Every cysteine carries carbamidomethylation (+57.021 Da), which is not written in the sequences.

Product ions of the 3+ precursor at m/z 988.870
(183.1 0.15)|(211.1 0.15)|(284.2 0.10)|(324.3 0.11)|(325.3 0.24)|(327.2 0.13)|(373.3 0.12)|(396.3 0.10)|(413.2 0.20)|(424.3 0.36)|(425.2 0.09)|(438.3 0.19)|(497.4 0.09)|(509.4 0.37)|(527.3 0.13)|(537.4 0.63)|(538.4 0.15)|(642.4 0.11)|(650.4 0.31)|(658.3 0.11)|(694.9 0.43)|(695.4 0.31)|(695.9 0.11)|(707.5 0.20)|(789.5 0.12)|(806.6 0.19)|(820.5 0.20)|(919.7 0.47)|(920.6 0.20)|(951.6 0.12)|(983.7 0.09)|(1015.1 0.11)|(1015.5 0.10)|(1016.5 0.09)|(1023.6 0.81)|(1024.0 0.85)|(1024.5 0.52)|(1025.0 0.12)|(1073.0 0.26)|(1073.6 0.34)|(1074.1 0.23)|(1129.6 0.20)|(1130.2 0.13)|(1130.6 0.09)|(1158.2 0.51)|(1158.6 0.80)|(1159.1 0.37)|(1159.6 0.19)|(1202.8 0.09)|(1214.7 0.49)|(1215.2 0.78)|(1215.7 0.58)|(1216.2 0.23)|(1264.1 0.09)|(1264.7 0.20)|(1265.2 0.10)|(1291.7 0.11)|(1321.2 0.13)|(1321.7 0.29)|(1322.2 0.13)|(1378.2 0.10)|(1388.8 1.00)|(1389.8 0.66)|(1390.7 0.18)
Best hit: LPINVIGIVPSVENMPGGESYRPGDIIK
Match confidence: 99%
Modified residues: none | Chemical formula: C133H218N34O40S | Intensity explained: 47% | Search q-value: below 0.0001 | Source protein: Probable cytosol aminopeptidase (pepA, A9A408) | Measured neutral mass: 2963.588 Da
Ions assigned: 183.1 [a2]; 211.1 [b2]; 324.3 [b3]; 373.3 [y3]; 438.3 [b4]; 527.3 [y5-H2O]; 537.4 [b5]; 538.4 [b5 isotope]; 642.4 [y6]; 650.4 [b6]; 694.9 [y13 2+]; 707.5 [b7]; 820.5 [b8]; 919.7 [b9]; 920.6 [b9 isotope]; 951.6 [y27 3+]; 1023.6 [y19 2+]; 1073.0 [y20 2+]; 1129.6 [y21 2+]; 1158.2 [y22 2+]; 1202.8 [b12]; 1214.7 [y23 2+]; 1264.7 [y24 2+]; 1291.7 [y12]; 1321.2 [y25 2+]; 1388.8 [y13]; 1389.8 [y13 isotope]

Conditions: Taxon: Nitrosopumilus maritimus SCM1. Experimental condition: strain: SCM1; material: whole cells; medium: trace metal clean medium with 1 mM ammonia. Peptides were produced with trypsin as the protease. The instrument was Orbitrap Fusion. Fragments were measured at unit resolution, so match them within 0.5 m/z.